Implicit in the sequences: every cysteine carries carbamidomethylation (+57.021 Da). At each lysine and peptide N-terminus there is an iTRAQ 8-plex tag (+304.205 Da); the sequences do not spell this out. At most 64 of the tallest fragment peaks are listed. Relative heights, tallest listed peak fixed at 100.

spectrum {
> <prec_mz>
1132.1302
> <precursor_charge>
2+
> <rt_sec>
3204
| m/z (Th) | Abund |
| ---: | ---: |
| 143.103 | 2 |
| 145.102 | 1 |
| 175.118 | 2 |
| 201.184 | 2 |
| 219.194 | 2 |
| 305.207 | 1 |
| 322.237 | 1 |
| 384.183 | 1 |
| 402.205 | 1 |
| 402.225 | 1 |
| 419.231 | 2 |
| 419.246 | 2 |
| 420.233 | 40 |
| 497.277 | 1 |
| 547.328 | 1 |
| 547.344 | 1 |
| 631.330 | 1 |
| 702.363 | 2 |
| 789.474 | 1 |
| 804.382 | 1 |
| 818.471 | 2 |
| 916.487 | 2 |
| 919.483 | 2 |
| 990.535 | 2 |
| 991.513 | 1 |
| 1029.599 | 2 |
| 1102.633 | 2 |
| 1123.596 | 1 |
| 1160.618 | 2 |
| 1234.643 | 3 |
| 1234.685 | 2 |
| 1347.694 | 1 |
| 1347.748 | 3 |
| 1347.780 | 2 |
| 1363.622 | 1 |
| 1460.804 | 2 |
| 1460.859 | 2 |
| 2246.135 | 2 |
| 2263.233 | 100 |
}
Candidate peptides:
1. DPNATIIMLATGTGIAPFR, confident
Mods: only the fixed ones; Elemental formula: C94[13C]7H167N26[15N]O29S; Monoisotopic mass: 2262.2349 Da; Error: +4.8 ppm; Intensity explained: 84%; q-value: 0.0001; Protein's organism: Arachis hypogaea; Residues whose order the peaks leave open: P2-N3, T11-A16, P17-F18
Peak annotations:
  175.118 y1
  419.246 y3
  919.483 y9
  990.535 y10
  1234.643 y12
  1347.748 y13
  1460.804 y14
  420.233 b1
  631.330 b3
  702.363 b4
  916.487 b6
  1029.599 b7
  1160.618 b8
  402.205 y3-NH3
  1123.596 precursor-NH3++
  2263.233 precursor
  384.183 PNAT internal

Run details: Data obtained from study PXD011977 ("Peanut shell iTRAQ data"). Sampled organism(s): Arachis hypogaea. Conditions of this sample: run type: fraction series; material: shell; extract: high-pH reversed-phase peptide fraction; itraq channels: mixed treatment conditions. Proteolysis was carried out with trypsin. Instrument used: TripleTOF 5600.